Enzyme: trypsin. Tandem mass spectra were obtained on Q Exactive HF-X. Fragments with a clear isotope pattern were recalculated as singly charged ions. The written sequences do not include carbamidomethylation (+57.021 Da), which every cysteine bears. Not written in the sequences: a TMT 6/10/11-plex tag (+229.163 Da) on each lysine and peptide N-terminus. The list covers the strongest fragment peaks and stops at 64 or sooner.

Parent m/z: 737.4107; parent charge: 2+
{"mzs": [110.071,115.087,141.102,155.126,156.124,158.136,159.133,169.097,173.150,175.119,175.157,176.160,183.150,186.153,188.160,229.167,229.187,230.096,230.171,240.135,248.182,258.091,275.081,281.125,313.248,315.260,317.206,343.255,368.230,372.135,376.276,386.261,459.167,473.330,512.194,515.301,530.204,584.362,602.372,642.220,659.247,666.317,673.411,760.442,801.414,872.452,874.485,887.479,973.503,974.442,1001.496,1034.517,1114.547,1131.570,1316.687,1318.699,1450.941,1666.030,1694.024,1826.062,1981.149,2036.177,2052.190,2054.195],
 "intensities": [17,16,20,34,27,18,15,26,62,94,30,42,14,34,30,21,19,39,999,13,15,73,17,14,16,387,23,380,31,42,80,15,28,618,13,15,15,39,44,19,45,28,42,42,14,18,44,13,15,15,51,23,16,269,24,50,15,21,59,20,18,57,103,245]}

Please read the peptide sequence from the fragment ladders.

The uncharged mass of the precursor at m/z 737.4107 (2+) is 1472.807 Da.

y ladder as read from the C-terminus, with water plus a proton (19.018) as the base:
y1 376.276: +357.258 = K(+229.16)
y2 473.330: +97.054 = P
y3 602.372: +129.042 = E
y4 673.411: +71.039 = A
y5 760.442: +87.031 = S
y6 874.485: +114.043 = N
y7 1034.517: +160.032 = C(+57.02)
y8 1131.570: +97.053 = P
Last y ion to whole peptide (MH+): 342.24 = L/I with the terminal +229.16

The b-ion series, read from the N-terminus, with a start of 1.007 (one proton):
b1 343.255: +342.248 = L/I with the terminal +229.16
b? 801.414: +458.159 = an unresolved gap
b? 872.452: +71.038 = A
b? 1001.496: +129.044 = E
How far from the last b ion to MH+ minus water? 454.31 = tentatively K(+229.16) + P, order unknown

Calculated mass 1472.806 Da; matched peptide IPCNSAEPK. Telling L from I takes more than these masses.

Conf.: high
Marked peaks: 376.276 [y(1)], 473.330 [y(2)], 602.372 [y(3)], 673.411 [y(4)], 760.442 [y(5)], 874.485 [y(6)], 1034.517 [y(7)], 1131.570 [y(8)], 343.255 [b(1)], 801.414 [b(5)], 872.452 [b(6)], 1001.496 [b(7)], 584.362 [y(3)-H2O], 1114.547 [y(8)-NH3], 315.260 [a(1)], 973.503 [a(7)], 230.096 [int PC-CO], 258.091 [int PC], 275.081 [int CN], 372.135 [int PCN], 459.167 [int PCNS], 530.204 [int PCNSA], 659.247 [int PCNSAE], 230.171 [whole tag]